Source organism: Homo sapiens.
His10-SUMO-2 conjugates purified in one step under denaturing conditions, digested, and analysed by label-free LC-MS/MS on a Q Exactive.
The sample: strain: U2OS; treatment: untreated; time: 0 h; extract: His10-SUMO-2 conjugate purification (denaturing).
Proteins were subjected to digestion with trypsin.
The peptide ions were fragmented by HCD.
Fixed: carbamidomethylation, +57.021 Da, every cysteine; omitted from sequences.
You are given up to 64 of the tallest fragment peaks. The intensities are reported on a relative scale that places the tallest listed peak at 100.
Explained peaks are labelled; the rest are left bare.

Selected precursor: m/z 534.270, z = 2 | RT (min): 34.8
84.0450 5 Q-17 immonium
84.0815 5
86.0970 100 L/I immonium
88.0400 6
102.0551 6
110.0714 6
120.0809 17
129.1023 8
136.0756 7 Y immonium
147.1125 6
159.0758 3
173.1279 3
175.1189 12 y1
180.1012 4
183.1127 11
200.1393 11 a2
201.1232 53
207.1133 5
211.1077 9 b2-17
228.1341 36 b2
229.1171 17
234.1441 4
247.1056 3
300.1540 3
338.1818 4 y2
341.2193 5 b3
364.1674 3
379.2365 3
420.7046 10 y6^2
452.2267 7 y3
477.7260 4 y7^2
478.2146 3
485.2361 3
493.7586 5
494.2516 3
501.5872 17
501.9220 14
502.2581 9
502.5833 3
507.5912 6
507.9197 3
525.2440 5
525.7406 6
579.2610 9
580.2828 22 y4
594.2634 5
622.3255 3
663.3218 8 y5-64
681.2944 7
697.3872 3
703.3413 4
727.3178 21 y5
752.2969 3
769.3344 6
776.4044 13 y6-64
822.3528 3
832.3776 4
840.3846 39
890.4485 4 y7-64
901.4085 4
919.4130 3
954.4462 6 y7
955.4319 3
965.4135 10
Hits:
#1 LNLM(+15.99)QNYR - 0.99
Modified residues: oxidation on M4 | Chemical formula: C45H74N14O14S | Calculated mass: 1066.5230 Da | Share of listed intensity explained: 45% | Protein: Zinc finger protein 106 (ZNF106, Q9H2Y7) | Species: Homo sapiens | Measured neutral mass: 1066.525 Da | Order taken from the database: none